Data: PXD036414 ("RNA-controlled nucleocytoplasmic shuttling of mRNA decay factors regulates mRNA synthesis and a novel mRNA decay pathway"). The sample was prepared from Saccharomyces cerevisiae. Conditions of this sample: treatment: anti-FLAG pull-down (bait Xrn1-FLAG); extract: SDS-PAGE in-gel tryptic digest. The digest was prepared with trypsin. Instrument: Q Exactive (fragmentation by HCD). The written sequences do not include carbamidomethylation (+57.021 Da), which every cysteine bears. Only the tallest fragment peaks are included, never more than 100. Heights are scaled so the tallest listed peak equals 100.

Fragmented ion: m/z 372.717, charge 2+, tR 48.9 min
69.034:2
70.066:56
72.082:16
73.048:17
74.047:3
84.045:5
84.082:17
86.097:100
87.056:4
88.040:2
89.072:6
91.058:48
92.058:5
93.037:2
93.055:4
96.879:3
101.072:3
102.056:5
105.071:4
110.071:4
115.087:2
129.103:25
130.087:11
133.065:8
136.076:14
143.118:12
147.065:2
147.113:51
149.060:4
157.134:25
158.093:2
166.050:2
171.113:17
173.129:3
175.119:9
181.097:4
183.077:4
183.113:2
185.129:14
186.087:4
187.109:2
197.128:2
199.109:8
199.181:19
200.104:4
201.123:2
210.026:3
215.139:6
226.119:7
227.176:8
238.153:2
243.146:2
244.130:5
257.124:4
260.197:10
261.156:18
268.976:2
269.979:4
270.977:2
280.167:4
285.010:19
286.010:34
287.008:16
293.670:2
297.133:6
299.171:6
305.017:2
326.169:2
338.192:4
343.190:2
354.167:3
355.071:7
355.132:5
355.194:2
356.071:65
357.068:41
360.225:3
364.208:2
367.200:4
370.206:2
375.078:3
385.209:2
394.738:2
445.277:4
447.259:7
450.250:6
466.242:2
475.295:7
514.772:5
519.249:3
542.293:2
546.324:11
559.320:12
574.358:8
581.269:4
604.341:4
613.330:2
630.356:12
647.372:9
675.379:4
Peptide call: PTVSVNK (confidence 0.99)
Elemental formula: C32H57N9O11 | Monoisotopic mass: 743.4178 Da | Share of listed intensity explained: 28% | Cleavages seen: 6 of 6 | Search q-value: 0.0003 | Protein's organism: Saccharomyces cerevisiae | Measured neutral mass: 743.419 Da | Residues the ladder does not order: none
What each peak is:
mz,ion
70.066,imm P
147.113,y(1)
129.103,y(1)-18
261.156,y(2)
84.082,imm K-17
171.113,a(2)
72.082,imm V
130.087,y(1)-17
546.324,y(5)
647.372,y(6)
199.109,b(2)
447.259,y(4)
244.130,y(2)-17
367.200,b(4)-18
181.097,b(2)-18
87.056,imm N
280.167,b(3)-18
360.225,y(3)
243.146,y(2)-18
364.208,p-17^2+
385.209,b(4)